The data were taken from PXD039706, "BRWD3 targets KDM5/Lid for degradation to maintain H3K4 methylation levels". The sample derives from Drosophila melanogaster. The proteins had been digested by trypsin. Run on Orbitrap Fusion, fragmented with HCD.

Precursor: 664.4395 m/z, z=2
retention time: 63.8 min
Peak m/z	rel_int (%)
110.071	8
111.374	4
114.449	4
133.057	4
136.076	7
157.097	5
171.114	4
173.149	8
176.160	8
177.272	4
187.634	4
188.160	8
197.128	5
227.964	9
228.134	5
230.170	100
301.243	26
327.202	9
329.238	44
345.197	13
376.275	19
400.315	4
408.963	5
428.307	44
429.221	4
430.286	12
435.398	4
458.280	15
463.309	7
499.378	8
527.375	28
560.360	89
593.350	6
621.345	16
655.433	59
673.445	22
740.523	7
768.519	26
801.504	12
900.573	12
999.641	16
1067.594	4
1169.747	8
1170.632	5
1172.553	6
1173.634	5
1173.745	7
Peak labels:
internal VQ: 228.134
intact tag: 230.170
a1: 301.243
internal VVQ: 327.202
b1: 329.238
y1: 376.275
a2: 400.315
b2: 428.307
y2: 463.309
a3: 499.378
b3: 527.375
y3: 560.360
b4: 655.433
y4: 673.445
a5: 740.523
b5: 768.519
y5: 801.504
y6: 900.573
y7: 999.641
Ranking:
1) (+229.16)-VVVQLPSK(+229.16) | firm, 99%
Modified residues: a TMT 6/10/11-plex tag on the N-terminus and a TMT 6/10/11-plex tag on K8
Observed mass: 1326.864 Da